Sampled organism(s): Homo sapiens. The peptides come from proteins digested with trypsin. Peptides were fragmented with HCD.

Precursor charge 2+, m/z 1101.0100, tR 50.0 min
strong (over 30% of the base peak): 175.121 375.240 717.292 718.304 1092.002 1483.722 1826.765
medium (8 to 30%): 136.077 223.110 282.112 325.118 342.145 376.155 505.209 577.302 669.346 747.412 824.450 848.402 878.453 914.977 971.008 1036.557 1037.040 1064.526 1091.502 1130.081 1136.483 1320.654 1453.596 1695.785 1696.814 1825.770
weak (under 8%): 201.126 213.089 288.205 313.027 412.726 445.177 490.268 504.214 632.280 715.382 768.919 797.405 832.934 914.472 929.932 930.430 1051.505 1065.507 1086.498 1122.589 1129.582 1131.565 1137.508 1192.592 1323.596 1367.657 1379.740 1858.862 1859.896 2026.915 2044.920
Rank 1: RGEYPDYQQWMGLSDSIR
Estimated confidence: very strong
Also possible: none
Modified residues: none | Molecular formula: C96H141N27O31S | Precursor error: +2.1 ppm | Explained intensity: 47% | Measured neutral mass: 2200.005 Da | Stretches of unproven order: G2-E3, P5-D6, G12-L13
Identified fragments:
m/z 175.121: y1 +R
m/z 288.205: y2 +I
m/z 375.240: y3 +S
m/z 490.268: y4 +D
m/z 577.302: y5 +S
m/z 747.412: y7 +GL
m/z 878.453: y8 +M
m/z 1064.526: y9 +W
m/z 1192.592: y10 +Q
m/z 1320.654: y11 +Q
m/z 1483.722: y12 +Y
m/z 1695.785: y14 +PD
m/z 848.402: y14++
m/z 1858.862: y15 +Y
m/z 929.932: y15++
m/z 2044.920: y17 +GE
m/z 1137.508: b9
m/z 1323.596: b10 +W
m/z 2026.915: b17
m/z 1092.002: precursor-H2O++
m/z 201.126: internal LS
m/z 213.089: internal PD
m/z 376.155: internal YPD
m/z 504.214: internal PDYQ
m/z 136.077: immonium Y
m/z 930.430: y15++ M+1